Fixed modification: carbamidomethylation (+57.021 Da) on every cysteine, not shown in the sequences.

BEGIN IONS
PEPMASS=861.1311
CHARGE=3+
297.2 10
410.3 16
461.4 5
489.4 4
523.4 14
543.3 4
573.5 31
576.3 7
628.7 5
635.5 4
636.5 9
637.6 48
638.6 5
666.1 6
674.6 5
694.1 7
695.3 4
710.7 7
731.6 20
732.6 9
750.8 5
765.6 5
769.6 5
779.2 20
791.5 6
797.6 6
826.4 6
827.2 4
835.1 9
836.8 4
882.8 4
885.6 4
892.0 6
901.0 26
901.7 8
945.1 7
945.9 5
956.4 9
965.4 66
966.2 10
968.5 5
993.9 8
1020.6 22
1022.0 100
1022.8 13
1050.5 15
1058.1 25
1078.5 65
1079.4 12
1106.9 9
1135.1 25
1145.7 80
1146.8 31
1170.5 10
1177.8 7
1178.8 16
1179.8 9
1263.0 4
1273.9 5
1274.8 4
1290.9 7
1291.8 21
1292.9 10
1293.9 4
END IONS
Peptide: no confident match

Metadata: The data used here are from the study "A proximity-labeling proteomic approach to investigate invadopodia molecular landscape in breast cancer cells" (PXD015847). Sample from Homo sapiens. The sample: strain: MDA-MB-231; material: cells; extract: avidin pulldown of biotinylated proteins. Proteolysis was carried out with trypsin. The mass spectrometer used for acquisition was LTQ Orbitrap Velos. Fragment tolerance: 0.5 m/z.